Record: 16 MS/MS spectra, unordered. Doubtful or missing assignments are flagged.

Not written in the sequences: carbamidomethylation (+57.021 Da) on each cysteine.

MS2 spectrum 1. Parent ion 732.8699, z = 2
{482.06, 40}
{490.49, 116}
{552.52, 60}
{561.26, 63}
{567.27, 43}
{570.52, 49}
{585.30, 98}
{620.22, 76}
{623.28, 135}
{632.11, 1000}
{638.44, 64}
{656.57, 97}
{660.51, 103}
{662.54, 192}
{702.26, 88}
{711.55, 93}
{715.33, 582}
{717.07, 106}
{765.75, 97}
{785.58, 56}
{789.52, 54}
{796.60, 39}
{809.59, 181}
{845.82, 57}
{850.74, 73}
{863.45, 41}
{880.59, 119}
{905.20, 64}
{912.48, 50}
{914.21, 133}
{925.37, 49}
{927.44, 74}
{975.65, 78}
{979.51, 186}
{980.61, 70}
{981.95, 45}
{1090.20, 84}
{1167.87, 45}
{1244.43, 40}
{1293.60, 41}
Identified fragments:
  561.26 y5
  662.54 y6 +T
  809.59 y7 +F
  880.59 y8 +A
  979.51 y9 +V
  632.11 y12 2+ +PSV
  585.30 b6
  656.57 b7 +A
  975.65 b10 +FTA
  863.45 y8-NH3
  567.27 b6-H2O
  638.44 b7-H2O
  785.58 b8-H2O
  490.49 y4 or y9 2+
  980.61 y9 isotope
Interpretation: TTPSVVAFTADGE(+14.02)R (confidence 0.80) / TTPSVVAFTAD(+14.02)GER (confidence 0.05)
These differ only in where the modification sits.
Neutral mass: 1463.725 Da

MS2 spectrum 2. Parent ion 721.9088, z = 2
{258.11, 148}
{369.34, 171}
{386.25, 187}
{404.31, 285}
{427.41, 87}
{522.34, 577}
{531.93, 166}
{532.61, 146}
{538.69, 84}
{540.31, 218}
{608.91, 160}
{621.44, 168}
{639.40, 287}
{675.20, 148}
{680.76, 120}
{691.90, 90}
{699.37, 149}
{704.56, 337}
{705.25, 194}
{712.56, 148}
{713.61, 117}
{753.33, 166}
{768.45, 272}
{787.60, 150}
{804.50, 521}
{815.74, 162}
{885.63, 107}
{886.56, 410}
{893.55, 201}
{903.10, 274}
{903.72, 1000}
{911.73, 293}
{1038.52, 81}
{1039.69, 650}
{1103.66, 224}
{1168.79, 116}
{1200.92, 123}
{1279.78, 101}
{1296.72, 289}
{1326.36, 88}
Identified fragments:
  404.31 y3 +EQK
  675.20 y5 +E(+14.02)Q
  804.50 y6 +E
  903.72 y7 +V
  1103.66 y9 +TV
  608.91 y10 2+ +I
  540.31 b5
  639.40 b6 +V
  768.45 b7 +E
  911.73 b8 +E(+14.02)
  1039.69 b9 +Q
  1168.79 b10 +E
  1296.72 b11 +Q
  258.11 y2-NH3
  386.25 y3-H2O
  886.56 y7-NH3
  522.34 b5-H2O
  621.44 b6-H2O
  893.55 b8-H2O
  1279.78 b11-NH3
Interpretation: IIITVVEE(+14.02)QEQK (confidence 0.90)
Modified residues: methylation on E8; Neutral mass: 1441.803 Da

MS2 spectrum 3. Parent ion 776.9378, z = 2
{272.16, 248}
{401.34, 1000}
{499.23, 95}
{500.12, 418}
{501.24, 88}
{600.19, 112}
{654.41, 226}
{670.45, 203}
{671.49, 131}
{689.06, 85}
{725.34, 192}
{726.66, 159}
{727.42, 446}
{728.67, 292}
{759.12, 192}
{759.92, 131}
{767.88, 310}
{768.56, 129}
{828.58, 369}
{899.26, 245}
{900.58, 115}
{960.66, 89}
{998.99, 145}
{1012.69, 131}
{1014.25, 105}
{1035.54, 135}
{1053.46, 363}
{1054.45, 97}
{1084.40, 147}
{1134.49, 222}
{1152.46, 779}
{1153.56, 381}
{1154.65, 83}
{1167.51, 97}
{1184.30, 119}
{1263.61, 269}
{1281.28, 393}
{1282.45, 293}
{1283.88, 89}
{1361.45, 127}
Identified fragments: no ion series assigned
Interpretation: unassigned
Neutral mass: 1551.861 Da

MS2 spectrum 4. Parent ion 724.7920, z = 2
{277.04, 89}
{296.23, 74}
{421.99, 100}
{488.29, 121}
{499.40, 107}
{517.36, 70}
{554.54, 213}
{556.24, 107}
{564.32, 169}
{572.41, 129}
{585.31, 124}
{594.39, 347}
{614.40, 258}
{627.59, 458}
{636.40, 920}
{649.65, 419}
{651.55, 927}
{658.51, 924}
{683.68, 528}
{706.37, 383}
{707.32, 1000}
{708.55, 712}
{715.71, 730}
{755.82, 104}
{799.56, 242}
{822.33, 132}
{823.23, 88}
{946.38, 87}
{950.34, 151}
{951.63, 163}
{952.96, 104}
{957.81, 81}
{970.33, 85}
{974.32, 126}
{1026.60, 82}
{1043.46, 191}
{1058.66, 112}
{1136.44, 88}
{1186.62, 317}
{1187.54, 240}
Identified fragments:
  822.33 y7
  950.34 y9 +GA
  499.40 b6
  556.24 b7 +G
  627.59 b8 +A
  799.56 b10 +GD
  1043.46 b12 +DE
  1186.62 b13 +E(+14.02)
  658.51 b14 2+ +E
  517.36 y4-H2O
  296.23 b3-H2O
  1026.60 b12-NH3
  715.71 p-H2O 2+
  823.23 y7 isotope
  1187.54 b13 isotope
Interpretation: KGQGGAGAGDDEE(+14.02)ED (confidence 0.60) / KGQGGAGAGDDEEE(+14.02)D (confidence 0.20)
These differ only in where the modification sits.
Neutral mass: 1447.569 Da

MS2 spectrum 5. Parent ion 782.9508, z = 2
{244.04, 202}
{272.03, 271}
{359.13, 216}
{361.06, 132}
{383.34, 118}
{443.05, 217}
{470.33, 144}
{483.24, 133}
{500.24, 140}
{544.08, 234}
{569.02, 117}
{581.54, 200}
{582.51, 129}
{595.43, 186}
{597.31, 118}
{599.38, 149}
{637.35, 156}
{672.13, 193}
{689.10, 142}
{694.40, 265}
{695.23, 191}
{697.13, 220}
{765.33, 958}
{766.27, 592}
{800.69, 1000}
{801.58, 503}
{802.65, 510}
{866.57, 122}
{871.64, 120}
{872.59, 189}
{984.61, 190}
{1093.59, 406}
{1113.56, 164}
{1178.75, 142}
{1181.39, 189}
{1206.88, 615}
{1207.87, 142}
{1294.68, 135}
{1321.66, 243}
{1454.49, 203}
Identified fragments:
  244.04 y2 +PK
  359.13 y3 +D
  800.69 y8
  871.64 y9 +A
  984.61 y10 +I
  581.54 b5
  694.40 b6 +I
  765.33 b7 +A
  866.57 b8 +T
  1093.59 b11 +GGI
  1206.88 b12 +I
  1321.66 b13 +D
  1294.68 y13-H2O
  766.27 b7 isotope
  801.58 y8 isotope
  1207.87 b12 isotope
Interpretation: (+26.02)-LLEAQIATGGIIDPK (confidence 0.90)
Modified residues: an acetaldehyde adduct on the N-terminus; Neutral mass: 1563.887 Da

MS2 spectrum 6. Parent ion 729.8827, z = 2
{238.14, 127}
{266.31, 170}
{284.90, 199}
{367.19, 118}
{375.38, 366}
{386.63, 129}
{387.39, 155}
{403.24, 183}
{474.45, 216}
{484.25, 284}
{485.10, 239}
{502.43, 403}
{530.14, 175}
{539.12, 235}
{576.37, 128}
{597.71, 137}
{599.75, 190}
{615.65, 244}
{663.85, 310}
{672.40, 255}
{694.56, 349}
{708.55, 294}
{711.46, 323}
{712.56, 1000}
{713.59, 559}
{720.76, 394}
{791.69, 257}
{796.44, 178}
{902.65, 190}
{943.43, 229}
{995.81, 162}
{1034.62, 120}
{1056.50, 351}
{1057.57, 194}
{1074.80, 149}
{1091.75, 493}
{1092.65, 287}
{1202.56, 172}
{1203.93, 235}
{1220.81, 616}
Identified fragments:
  403.24 y4
  663.85 y6 +FI
  791.69 y7 +Q
  1034.62 y9 +NE
  1091.75 y10 +G
  1220.81 y11 +E
  796.44 b7
  943.43 b8 +F
  1056.50 b9 +I
  902.65 y8-H2O
  720.76 p-H2O 2+
  1057.57 b9 isotope
  1092.65 y10 isotope
Interpretation: (+26.02)-VLEGNEQFINAAK (confidence 0.85)
Modified residues: an acetaldehyde adduct on the N-terminus; Neutral mass: 1457.751 Da

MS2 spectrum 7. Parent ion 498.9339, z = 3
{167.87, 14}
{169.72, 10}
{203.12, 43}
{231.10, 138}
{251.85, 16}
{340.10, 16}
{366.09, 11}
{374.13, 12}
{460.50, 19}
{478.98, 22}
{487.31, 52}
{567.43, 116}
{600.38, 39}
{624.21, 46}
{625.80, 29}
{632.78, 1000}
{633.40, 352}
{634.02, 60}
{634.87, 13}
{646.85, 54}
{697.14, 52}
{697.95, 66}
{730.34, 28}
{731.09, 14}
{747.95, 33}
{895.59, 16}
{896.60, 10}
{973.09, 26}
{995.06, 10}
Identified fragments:
  600.38 y5
  567.43 y9 2+
  632.78 y10 2+ +M
  231.10 b2 +TE
  730.34 b6-H2O
  203.12 a2
Interpretation: TEME(+14.02)NEFVLIKK (confidence 0.25) / TEMENE(+14.02)FVLIKK (confidence 0.15)
These differ only in where the modification sits.
Neutral mass: 1493.780 Da

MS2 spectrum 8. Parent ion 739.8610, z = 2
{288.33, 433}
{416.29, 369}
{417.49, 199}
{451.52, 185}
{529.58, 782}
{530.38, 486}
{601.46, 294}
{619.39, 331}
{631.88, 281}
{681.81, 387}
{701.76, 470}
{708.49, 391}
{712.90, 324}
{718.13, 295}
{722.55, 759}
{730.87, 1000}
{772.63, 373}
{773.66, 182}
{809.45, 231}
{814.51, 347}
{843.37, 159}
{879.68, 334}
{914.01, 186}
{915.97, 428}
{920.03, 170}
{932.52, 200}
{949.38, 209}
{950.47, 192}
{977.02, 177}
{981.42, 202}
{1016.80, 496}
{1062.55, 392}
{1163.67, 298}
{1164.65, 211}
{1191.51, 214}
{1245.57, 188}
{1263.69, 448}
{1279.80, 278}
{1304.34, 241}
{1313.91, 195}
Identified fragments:
  416.29 y3 +QLR
  529.58 y4 +L
  701.76 y6 +TA
  772.63 y7 +A
  451.52 y8 2+ +E
  1016.80 y9 +D
  1163.67 y10 +M(+15.99)
  631.88 y11 2+ +V
  879.68 b8
  1191.51 b11 +ALQ
  932.52 b9-H2O
  288.33 y2 or a3
  730.87 p-H2O 2+
  773.66 y7 isotope
  1164.65 y10 isotope
Interpretation: SQ(+0.98)VM(+15.99)DEATALQLR (confidence 0.85) / SQVM(+15.99)DEATALQ(+0.98)LR (confidence 0.10)
These differ only in where the modification sits.
Modified residues: deamidation on Q2 and oxidation on M4; Neutral mass: 1477.707 Da

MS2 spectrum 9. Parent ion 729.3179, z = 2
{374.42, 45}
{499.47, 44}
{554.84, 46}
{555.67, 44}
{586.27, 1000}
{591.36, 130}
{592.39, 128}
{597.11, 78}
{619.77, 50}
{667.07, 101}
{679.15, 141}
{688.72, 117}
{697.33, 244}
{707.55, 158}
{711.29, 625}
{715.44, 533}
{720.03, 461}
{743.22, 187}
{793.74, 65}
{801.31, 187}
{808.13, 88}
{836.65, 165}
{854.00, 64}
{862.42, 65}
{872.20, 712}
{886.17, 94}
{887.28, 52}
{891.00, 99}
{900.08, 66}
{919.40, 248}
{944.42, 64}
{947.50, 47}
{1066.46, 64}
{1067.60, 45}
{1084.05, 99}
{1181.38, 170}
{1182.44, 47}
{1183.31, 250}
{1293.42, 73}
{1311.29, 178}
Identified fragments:
  586.27 y5
  715.44 y6 +E
  862.42 y7 +F
  919.40 y8 +G
  1181.38 y10 +DM(+15.99)
  591.36 y10 2+
  743.22 b6
  872.20 b7 +E
  1084.05 b9 +PD
  1183.31 b10 +V
  1311.29 b11 +Q
  697.33 y6-H2O
  1293.42 b11-H2O
  720.03 p-H2O 2+
  1182.44 y10 isotope
Interpretation: M(+31.99)IDM(+15.99)GFEPDVQK (confidence 0.90)
Modified residues: dioxidation on M1 and oxidation on M4; Neutral mass: 1456.621 Da

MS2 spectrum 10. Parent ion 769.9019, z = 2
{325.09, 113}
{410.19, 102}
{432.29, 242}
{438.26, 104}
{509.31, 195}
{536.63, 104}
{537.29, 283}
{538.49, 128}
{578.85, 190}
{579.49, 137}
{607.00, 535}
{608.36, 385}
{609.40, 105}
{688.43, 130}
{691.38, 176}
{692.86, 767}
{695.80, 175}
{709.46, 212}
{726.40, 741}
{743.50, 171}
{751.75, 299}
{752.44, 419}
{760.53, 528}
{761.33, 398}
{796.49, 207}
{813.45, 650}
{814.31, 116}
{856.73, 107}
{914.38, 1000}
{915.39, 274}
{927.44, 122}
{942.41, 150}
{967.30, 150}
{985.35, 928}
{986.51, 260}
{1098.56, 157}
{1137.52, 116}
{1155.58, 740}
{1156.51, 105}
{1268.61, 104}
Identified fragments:
  432.29 y3 +NE(+14.02)R
  579.49 y4 +F
  914.38 y7 +TSF
  985.35 y8 +A
  1098.56 y9 +L
  1155.58 y10 +G
  1268.61 y11 +L
  1137.52 y10-H2O
  537.29 b6-NH3
  608.36 b7-NH3
  942.41 b10-H2O
  709.46 b8-NH3 or y5-NH3
  726.40 y5 or b8
  796.49 b9-NH3 or y6-NH3
  813.45 b9 or y6
  760.53 p-H2O 2+
  609.40 b7-NH3 isotope
  915.39 y7 isotope
  986.51 y8 isotope
  1156.51 y10 isotope
Interpretation: VGNLGLATSFFNE(+14.02)R (confidence 0.85)
Modified residues: methylation on E13; Neutral mass: 1537.789 Da

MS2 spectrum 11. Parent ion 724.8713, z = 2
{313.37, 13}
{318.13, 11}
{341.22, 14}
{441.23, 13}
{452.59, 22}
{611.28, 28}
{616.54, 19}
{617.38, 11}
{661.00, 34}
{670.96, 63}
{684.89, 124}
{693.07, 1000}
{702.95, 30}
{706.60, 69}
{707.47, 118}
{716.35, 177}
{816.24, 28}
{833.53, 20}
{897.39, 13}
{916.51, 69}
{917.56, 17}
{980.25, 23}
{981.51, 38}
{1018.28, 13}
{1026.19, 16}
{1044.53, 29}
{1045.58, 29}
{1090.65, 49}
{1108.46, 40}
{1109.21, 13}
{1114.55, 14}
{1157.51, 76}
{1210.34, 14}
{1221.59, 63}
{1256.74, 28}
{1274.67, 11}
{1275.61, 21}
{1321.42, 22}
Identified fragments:
  980.25 y7
  1108.46 y8 +Q
  1221.59 y9 +I
  611.28 y9 2+
  661.00 y10 2+ +V
  1274.67 b10
  816.24 y6-NH3
  1090.65 y8-H2O
  1256.74 b10-H2O
Interpretation: KVIQM(+15.99)QCNLE(+14.02)R (confidence 0.90)
Modified residues: oxidation on M5 and methylation on E10; Neutral mass: 1447.728 Da

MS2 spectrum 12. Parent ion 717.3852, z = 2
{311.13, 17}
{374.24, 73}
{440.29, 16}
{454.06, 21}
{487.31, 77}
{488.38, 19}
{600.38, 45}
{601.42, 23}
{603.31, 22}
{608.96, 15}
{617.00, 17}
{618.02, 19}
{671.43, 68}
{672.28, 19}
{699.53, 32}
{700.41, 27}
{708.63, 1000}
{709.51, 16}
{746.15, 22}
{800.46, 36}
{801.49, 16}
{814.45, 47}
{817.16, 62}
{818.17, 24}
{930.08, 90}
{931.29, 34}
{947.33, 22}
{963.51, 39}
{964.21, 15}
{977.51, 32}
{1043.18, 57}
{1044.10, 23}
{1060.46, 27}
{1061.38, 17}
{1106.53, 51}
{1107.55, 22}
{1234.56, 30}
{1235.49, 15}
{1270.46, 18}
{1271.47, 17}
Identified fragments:
  374.24 y3 +NIK
  487.31 y4 +L
  600.38 y5 +L
  671.43 y6 +A
  800.46 y7 +E
  963.51 y8 +Y
  1106.53 y9 +E(+14.02)
  1234.56 y10 +Q
  947.33 b8
  1060.46 b9 +L
  311.13 b3-NH3
  454.06 b4-NH3
  708.63 p-H2O 2+
  488.38 y4 isotope
  601.42 y5 isotope
  672.28 y6 isotope
  801.49 y7 isotope
  1061.38 b9 isotope
  1107.55 y9 isotope
  1235.49 y10 isotope
Interpretation: QAQE(+14.02)YEALLNIK (confidence 0.60) / QAQEYE(+14.02)ALLNIK (confidence 0.30)
These differ only in where the modification sits.
Neutral mass: 1432.756 Da

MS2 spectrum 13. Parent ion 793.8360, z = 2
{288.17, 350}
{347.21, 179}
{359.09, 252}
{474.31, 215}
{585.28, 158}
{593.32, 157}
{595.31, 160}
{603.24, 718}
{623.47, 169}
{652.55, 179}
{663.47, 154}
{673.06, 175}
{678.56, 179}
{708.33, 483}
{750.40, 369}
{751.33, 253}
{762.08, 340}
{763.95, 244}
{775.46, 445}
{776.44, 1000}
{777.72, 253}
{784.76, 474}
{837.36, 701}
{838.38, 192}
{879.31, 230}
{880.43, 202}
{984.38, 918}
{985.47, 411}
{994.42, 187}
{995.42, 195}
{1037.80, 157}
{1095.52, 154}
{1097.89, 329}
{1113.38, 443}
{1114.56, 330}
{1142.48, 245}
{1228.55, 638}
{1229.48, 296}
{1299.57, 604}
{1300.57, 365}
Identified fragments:
  347.21 y3 +AEK
  593.32 y5 +M(+15.99)V
  708.33 y6 +D
  837.36 y7 +E
  984.38 y8 +F
  1113.38 y9 +E
  1228.55 y10 +D
  1299.57 y11 +A
  288.17 b2 +(+26.02)-FN
  359.09 b3 +A
  474.31 b4 +D
  603.24 b5 +E
  750.40 b6 +F
  879.31 b7 +E
  994.42 b8 +D
  1095.52 y9-H2O
  585.28 b5-H2O
  784.76 p-H2O 2+
  838.38 y7 isotope
  985.47 y8 isotope
  1114.56 y9 isotope
  1229.48 y10 isotope
  1300.57 y11 isotope
Interpretation: (+26.02)-FNADEFEDM(+15.99)VAEK (confidence 0.80)
Neutral mass: 1585.657 Da

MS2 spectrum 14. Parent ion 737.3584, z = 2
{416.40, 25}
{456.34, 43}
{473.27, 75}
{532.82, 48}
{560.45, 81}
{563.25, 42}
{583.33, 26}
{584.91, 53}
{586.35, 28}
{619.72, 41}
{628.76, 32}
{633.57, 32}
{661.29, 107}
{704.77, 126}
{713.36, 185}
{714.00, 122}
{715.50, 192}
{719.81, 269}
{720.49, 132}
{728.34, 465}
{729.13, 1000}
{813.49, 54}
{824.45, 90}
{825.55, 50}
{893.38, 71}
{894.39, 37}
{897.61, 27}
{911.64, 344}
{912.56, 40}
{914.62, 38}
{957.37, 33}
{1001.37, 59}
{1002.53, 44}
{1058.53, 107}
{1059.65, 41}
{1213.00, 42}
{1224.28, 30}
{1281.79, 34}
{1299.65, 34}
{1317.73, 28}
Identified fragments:
  416.40 y4
  473.27 y5 +G
  560.45 y6 +S
  661.29 y7 +T
  824.45 y8 +Y
  911.64 y9 +S
  584.91 y11 2+ +SR(+14.02)
  563.25 b5
  813.49 b7 +SY
  914.62 b8 +T
  1001.37 b9 +S
  1058.53 b10 +G
  1299.65 b13 +PGS
  893.38 y9-H2O
  897.61 b8-NH3
  1281.79 b13-H2O
  728.34 p-H2O 2+
  825.55 y8 isotope
  912.56 y9 isotope
  1002.53 b9 isotope
  1059.65 b10 isotope
Interpretation: AFSSR(+14.02)SYTSGPGSR (confidence 0.85)
Modified residues: methylation on R5; Neutral mass: 1472.702 Da

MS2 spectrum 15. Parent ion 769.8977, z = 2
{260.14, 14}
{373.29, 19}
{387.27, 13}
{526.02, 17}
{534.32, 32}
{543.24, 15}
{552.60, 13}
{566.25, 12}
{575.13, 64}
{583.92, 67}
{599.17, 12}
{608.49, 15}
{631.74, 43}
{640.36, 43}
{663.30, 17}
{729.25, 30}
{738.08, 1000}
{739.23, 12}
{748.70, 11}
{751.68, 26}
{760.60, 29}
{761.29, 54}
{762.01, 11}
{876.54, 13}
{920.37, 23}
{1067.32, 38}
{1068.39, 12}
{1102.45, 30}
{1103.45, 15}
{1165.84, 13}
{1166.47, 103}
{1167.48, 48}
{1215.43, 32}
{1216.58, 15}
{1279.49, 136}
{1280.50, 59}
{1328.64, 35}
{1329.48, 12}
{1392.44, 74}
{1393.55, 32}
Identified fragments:
  260.14 y2 +IK
  373.29 y3 +L
  534.32 b4
  920.37 b7 +ENE(+14.02)
  1067.32 b8 +F
  1166.47 b9 +V
  583.92 b9 2+
  1279.49 b10 +L
  640.36 b10 2+
  1392.44 b11 +I
  1068.39 b8 isotope
  1167.48 b9 isotope
  1280.50 b10 isotope
  1393.55 b11 isotope
Interpretation: RTEM(+15.99)ENE(+14.02)FVLIK (confidence 0.85)
Modified residues: oxidation on M4 and methylation on E7; Neutral mass: 1537.781 Da

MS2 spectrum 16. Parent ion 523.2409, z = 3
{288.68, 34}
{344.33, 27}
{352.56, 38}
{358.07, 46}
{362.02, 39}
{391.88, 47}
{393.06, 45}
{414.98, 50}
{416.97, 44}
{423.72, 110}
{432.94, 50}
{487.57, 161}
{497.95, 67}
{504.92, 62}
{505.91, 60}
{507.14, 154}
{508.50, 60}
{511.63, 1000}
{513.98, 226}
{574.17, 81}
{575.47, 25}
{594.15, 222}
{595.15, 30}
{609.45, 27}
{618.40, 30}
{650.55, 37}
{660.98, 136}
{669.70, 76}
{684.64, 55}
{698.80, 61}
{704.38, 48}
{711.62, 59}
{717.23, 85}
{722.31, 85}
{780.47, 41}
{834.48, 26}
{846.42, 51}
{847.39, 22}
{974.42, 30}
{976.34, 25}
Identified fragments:
  507.14 y5
  594.15 y6 +S
  722.31 y7 +Q
  669.70 y12 2+
  358.07 b3 +NDK
  574.17 b5 +SE
  717.23 b6 +E(+14.02)
  846.42 b7 +E
  423.72 b7 2+
  974.42 b8 +Q
  487.57 b8 2+
  618.40 b11 2+ +SSS
  660.98 y12-H2O 2+
  595.15 y6 isotope
  847.39 b7 isotope
Interpretation: NDKSEE(+14.02)EQSSSSVK (confidence 0.60) / NDKSEEE(+14.02)QSSSSVK (confidence 0.25) / NDKSE(+14.02)EEQSSSSVK (confidence 0.05)
These differ only in where the modification sits.
Neutral mass: 1566.701 Da

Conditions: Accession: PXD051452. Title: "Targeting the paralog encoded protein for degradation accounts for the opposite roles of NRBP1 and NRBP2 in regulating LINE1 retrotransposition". The sample material stems from Homo sapiens. The protease here was trypsin. Fragment tolerance: 0.5 m/z.